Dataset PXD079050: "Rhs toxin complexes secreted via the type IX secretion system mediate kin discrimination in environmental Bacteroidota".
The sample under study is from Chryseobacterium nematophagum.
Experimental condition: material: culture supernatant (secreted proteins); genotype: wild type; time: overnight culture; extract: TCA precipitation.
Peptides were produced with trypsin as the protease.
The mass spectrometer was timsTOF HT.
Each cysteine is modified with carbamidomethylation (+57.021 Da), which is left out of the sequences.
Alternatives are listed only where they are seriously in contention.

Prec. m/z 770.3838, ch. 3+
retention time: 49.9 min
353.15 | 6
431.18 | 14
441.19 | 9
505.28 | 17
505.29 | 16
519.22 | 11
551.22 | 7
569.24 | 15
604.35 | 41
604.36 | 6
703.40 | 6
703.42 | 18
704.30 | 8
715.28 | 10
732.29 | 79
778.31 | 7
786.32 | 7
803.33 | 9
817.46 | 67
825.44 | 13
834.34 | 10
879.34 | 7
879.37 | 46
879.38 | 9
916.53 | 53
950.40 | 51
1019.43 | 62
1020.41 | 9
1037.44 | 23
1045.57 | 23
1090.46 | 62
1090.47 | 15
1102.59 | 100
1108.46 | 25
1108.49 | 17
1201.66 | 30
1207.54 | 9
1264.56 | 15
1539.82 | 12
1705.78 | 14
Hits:
1. THNSEYFASAVGEVNVVNLMK: secure
Mods: none; Calculated mass: 2308.1158 Da; Error: +6.0 ppm; Explained intensity: 85%; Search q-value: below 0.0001; Source protein: Phosphoglucosamine mutase (glmM, A0A3M7LF06); Residues: 303-323; Species: Chryseobacterium nematophagum; Precursor neutral mass: 2308.130 Da; Order not shown by the fragments: T1-N3, S4-E5, N18-K21
Peak identities: 353.15 = b3 | 431.18 = b7-H2O 2+ | 505.28 = y4 | 519.22 = b9 2+ | 551.22 = b5-H2O | 569.24 = b5 | 604.35 = y5 | 703.42 = y6 | 704.30 = a6 | 715.28 = b6-NH3 | 732.29 = b6 | 817.46 = y7 | 879.37 = b7 | 916.53 = y8 | 950.40 = b8 | 1019.43 = b9-H2O | 1020.41 = b9-NH3 | 1037.44 = b9 | 1045.57 = y9 | 1090.46 = b10-H2O | 1102.59 = y10 | 1108.46 = b10 | 1201.66 = y11 | 1207.54 = b11 | 1264.56 = b12 | 1705.78 = b16